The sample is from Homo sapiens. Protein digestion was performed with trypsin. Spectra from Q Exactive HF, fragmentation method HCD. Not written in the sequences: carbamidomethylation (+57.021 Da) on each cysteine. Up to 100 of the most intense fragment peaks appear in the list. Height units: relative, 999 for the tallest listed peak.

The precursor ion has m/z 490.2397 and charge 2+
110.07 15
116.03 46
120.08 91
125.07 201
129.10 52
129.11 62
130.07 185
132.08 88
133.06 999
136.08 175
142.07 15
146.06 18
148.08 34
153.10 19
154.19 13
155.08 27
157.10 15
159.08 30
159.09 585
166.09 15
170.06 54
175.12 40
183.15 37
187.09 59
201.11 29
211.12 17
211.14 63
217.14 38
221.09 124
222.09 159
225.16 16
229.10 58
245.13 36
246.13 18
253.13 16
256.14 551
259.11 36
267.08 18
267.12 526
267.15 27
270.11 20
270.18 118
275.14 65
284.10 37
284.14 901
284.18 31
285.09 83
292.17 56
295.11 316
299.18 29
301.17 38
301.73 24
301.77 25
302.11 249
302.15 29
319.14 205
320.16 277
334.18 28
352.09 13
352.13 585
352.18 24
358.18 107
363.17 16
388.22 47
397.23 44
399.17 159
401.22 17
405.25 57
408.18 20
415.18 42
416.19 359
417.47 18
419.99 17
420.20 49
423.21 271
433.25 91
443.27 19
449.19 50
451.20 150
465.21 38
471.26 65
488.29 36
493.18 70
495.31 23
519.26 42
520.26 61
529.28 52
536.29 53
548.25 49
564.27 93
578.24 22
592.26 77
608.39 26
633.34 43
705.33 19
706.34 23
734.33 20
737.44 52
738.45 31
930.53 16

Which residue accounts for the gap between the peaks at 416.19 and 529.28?
The difference is 113.09, which corresponds to leucine or isoleucine (L/I), residue mass 113.08.

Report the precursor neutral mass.
Neutral mass = 2 × (m/z − 1.00728) = 978.465 Da.

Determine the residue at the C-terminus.
That is asparagine (N).

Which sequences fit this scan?
MYGVLPWN [confident]

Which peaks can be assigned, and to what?
  116.03 y1-NH3
  129.10 GV-CO internal
  133.06 y1
  136.08 immonium Y
  157.10 GV internal
  159.09 immonium W
  183.15 LP-CO internal
  211.14 LP internal
  221.09 YG internal
  256.14 PW-CO internal
  267.12 a2
  270.18 GVL internal
  284.14 PW internal
  295.11 b2
  302.11 y2-NH3
  319.14 y2
  320.16 YGV internal
  352.13 b3
  397.23 LPW internal
  399.17 y3-NH3
  416.19 y3
  423.21 a4
  433.25 YGVL internal
  451.20 b4
  529.28 y4

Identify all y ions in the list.
y1, y2, y3 and y4.

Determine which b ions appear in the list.
b2, b3 and b4.

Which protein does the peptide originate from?
Myelin proteolipid protein (PLP1, P60201), residues 206 to 213.